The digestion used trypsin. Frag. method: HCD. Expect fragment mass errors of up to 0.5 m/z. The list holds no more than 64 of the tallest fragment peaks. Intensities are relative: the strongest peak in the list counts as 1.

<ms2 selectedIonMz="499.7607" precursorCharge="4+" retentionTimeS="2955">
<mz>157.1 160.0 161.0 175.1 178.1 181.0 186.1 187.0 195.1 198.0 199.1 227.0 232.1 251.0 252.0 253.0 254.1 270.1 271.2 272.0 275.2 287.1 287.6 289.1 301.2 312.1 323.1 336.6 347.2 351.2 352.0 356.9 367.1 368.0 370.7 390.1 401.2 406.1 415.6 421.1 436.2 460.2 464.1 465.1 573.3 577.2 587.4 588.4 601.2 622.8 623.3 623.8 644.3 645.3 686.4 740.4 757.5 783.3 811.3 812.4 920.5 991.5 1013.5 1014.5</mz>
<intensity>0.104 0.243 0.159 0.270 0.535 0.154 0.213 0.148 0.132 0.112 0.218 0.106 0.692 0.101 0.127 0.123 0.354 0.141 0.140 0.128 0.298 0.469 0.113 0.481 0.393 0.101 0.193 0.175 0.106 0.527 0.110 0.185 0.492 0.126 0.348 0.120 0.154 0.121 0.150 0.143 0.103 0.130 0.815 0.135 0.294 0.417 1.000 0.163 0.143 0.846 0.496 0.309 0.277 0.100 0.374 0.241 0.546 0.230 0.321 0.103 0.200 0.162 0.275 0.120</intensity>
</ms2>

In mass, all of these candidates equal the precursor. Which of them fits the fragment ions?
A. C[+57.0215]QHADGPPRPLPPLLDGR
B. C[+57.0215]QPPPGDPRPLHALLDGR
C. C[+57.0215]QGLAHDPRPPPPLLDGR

Candidate B: C[+57.0215]QPPPGDPRPLHALLDGR. Matched ions (b and y): 7 for A, 13 for B and 7 for C.

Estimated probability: 99%
Peak identities: y1 +R = 175.1; y2 +G = 232.1; y3 +D = 347.2; y4 +L = 460.2; y5 +L = 573.3; y5 2+ = 287.1; y6 +A = 644.3; y9 +PLH = 991.5; y11 2+ +PR = 622.8; y14 2+ +PGD = 757.5; b2 +C[+57.0215]Q = 289.1; y6 iso1 = 645.3